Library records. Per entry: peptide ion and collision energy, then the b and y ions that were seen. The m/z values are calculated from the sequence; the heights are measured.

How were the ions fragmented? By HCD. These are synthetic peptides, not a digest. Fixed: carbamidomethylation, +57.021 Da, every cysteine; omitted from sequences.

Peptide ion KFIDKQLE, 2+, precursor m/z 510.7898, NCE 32
745.4091=100 <y(6)+>
632.3250=83 <y(5)+>
892.4775=57 <y(7)+>
504.2816=48 <b(4)+>
148.0604=43 <y(1)+>
261.1445=41 <y(2)+>
760.4352=30 <b(6)+>
517.2980=26 <y(4)+>
437.2633=24 <b(7)++>
276.1707=22 <b(2)+>
389.2547=17 <b(3)+>
389.2031=13 <y(3)+>
380.7213=9 <b(6)++>
873.5193=9 <b(7)+>
316.6920=4 <b(5)++>

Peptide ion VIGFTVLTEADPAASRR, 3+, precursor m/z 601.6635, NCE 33
795.9153=100 <y(15)++>
657.3791=61 <y(6)+>
329.1932=43 <y(6)++>
693.8704=21 <y(13)++>
213.1598=17 <b(2)+>
593.8124=15 <y(11)++>
643.3466=14 <y(12)++>
852.4574=11 <y(16)++>
270.1812=10 <b(3)+>
537.2703=10 <y(10)++>
175.1190=7 <y(1)+>
767.4046=7 <y(14)++>
422.2252=4 <y(8)++>
518.2973=4 <b(5)+>
486.7465=3 <y(9)++>
843.4431=3 <y(8)+>
1073.5334=3 <y(10)+>
1186.6174=1 <y(11)+>

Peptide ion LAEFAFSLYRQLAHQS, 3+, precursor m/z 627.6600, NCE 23
848.9257=100 <y(14)++>
784.4044=52 <y(13)++>
185.1284=40 <b(2)+>
884.4443=40 <y(15)++>
710.8702=35 <y(12)++>
675.3517=27 <y(11)++>
314.1711=17 <b(3)+>
601.8174=17 <y(10)++>
599.8164=16 <b(10)++>
461.2395=4 <b(4)+>
501.7594=4 <y(8)++>
532.2766=4 <b(5)+>
558.3015=4 <y(9)++>
371.1674=3 <y(3)+>
234.1084=2 <y(2)+>
442.2045=2 <y(4)+>
106.0499=1 <y(1)+>
420.2278=1 <y(7)++>
679.3450=1 <b(6)+>
683.3471=1 <y(6)+>

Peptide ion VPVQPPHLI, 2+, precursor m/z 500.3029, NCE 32
576.3504=100 <y(5)+>
450.7687=43 <y(8)++>
197.1284=35 <b(2)+>
378.2136=17 <b(7)++>
803.4774=12 <y(7)+>
479.2976=11 <y(4)+>
704.4090=11 <y(6)+>
900.5302=11 <y(8)+>
382.2449=10 <y(3)+>
245.1860=9 <y(2)+>
755.4199=9 <b(7)+>
424.2554=7 <b(4)+>
296.1969=4 <b(3)+>
618.3610=4 <b(6)+>
132.1019=2 <y(1)+>
434.7556=2 <b(8)++>
352.7081=1 <y(6)++>
521.3082=1 <b(5)+>

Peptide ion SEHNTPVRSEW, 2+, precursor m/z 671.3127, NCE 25
563.2755=100 <y(9)++>
773.3940=44 <y(6)+>
569.2678=41 <b(10)++>
988.4847=33 <y(8)+>
354.1408=25 <b(3)+>
874.4418=24 <y(7)+>
468.1837=17 <b(4)+>
461.2305=7 <b(8)++>
577.2729=7 <y(4)+>
205.0972=6 <y(1)+>
627.7968=5 <y(10)++>
1137.5283=5 <b(10)+>
1125.5436=4 <y(9)+>
217.0819=3 <b(2)+>
765.3526=3 <b(7)+>
921.4537=3 <b(8)+>
504.7465=2 <b(9)++>
676.3413=2 <y(5)+>
421.1718=1 <y(3)+>

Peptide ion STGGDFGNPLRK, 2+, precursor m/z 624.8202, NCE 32
1060.5535=100 <y(10)+>
513.3508=95 <y(4)+>
530.7803=93 <y(10)++>
684.4152=89 <y(6)+>
831.4835=73 <y(7)+>
189.0870=54 <b(2)+>
581.3042=39 <y(11)++>
416.2454=26 <y(7)++>
627.3937=25 <y(5)+>
1003.5320=23 <y(9)+>
946.5105=21 <y(8)+>
418.1569=20 <b(5)+>
502.2696=19 <y(9)++>
303.2139=15 <y(2)+>
473.7589=9 <y(8)++>
147.1128=8 <y(1)+>
303.1299=8 <b(4)+>
1102.5276=5 <b(11)+>
416.2980=4 <y(3)+>
736.2897=4 <b(8)+>
551.7675=3 <b(11)++>
565.2253=3 <b(6)+>
246.1084=2 <b(3)+>
342.7112=2 <y(6)++>
622.2467=2 <b(7)+>
1161.6011=1 <y(11)+>

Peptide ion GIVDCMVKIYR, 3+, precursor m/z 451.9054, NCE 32
542.7675=100 <y(8)++>
592.3018=95 <y(9)++>
485.2541=91 <y(7)++>
579.3613=83 <y(4)+>
678.4297=67 <y(5)+>
451.2664=49 <y(3)+>
809.4702=42 <y(6)+>
171.1128=29 <b(2)+>
175.1190=29 <y(1)+>
338.1823=28 <y(2)+>
969.5009=23 <y(7)+>
1084.5278=13 <y(8)+>
405.2387=9 <y(6)++>
290.1843=2 <y(4)++>
339.7185=2 <y(5)++>
270.1812=1 <b(3)+>

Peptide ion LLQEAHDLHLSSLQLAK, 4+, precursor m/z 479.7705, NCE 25
601.6635=100 <y(16)+++>
563.9688=69 <y(15)+++>
555.3375=19 <y(10)++>
227.1754=17 <b(2)+>
746.4407=17 <y(7)+>
781.4203=16 <y(14)++>
529.2749=11 <b(9)++>
716.8990=9 <y(13)++>
659.4086=8 <y(6)+>
478.2684=6 <y(13)+++>
681.3804=6 <y(12)++>
859.5247=6 <y(8)+>
147.1128=5 <y(1)+>
218.1499=5 <y(2)+>
331.2340=5 <y(3)+>
521.2826=5 <y(14)+++>
612.8510=5 <y(11)++>
793.4203=5 <b(14)++>
419.8911=3 <b(11)+++>
459.2926=3 <y(4)+>
498.7955=3 <y(9)++>
572.3766=3 <y(5)+>
590.6563=3 <b(16)+++>
672.8489=3 <b(12)++>
430.2660=2 <y(8)++>